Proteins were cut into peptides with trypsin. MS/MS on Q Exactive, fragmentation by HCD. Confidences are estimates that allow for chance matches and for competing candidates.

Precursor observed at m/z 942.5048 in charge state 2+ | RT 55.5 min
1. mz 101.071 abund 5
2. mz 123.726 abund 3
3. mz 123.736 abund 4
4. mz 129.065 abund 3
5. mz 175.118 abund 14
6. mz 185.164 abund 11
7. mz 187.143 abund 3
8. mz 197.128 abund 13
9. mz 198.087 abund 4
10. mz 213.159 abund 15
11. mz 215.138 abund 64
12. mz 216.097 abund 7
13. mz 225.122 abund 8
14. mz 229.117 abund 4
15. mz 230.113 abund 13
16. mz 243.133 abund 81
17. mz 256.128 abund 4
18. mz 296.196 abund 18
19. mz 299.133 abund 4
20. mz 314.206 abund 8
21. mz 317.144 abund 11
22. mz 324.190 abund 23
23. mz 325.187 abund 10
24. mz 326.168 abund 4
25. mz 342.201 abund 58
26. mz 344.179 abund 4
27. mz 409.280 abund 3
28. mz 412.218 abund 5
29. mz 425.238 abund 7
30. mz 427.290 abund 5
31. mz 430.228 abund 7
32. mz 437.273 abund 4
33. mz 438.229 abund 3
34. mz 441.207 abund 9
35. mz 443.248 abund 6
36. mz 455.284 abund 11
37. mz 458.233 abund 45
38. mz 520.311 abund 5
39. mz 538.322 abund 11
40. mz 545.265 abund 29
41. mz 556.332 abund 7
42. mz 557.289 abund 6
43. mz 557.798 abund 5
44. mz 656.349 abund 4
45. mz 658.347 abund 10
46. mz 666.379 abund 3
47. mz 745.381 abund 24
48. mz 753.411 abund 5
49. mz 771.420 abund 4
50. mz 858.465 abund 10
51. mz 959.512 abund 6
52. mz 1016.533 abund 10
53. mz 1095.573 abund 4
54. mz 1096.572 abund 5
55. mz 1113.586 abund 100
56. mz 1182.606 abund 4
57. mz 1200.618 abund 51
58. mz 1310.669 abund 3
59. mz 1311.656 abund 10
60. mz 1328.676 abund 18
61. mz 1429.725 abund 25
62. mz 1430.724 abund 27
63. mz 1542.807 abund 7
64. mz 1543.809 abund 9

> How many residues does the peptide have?
Residue count: 18.

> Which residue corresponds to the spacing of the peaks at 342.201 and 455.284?
Here the gap is 113.083, a match for leucine or isoleucine (L/I) with its residue mass of 113.084.

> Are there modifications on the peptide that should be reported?
No, none to report.

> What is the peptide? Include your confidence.
EIVLTQSPGTLSLSPGER, probability 0.99

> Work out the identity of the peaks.
immonium Q at 101.071, y1 at 175.118, IV-CO internal at 185.164, QS-H2O internal at 198.087, IV internal at 213.159, a2 at 215.138, QS internal at 216.097, b2-H2O at 225.122, TQ internal at 230.113, b2 at 243.133, PGT internal at 256.128, TQS-H2O internal at 299.133, a3 at 314.206, TQS internal at 317.144, b3-H2O at 324.190, b3 at 342.201, a4 at 427.290, LTQS internal at 430.228, b4-H2O at 437.273, y4-NH3 at 441.207, b4 at 455.284, y4 at 458.233, b5-H2O at 538.322, y5 at 545.265, b5 at 556.332, y6 at 658.347, b6-H2O at 666.379, y7 at 745.381, b7-H2O at 753.411, b7 at 771.420, y8 at 858.465, y9 at 959.512, y10 at 1016.533, y11-H2O at 1095.573, y11-H2O M+1 at 1096.572, y11 at 1113.586, y12-H2O at 1182.606, y12 at 1200.618, y13-H2O at 1310.669, y13-NH3 at 1311.656, y13 at 1328.676, y14 at 1429.725, y14 M+1 at 1430.724, y15 at 1542.807, y15 M+1 at 1543.809

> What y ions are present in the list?
y1, y4, y5, y6, y7, y8, y9, y10, y11, y12, y13, y14 and y15.

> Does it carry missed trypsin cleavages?
None were missed.

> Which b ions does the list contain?
b2, b3, b4, b5 and b7.

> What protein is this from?
Immunoglobulin kappa variable 3-20 (IGKV3-20, P01619, Homo sapiens), residues 21 to 38.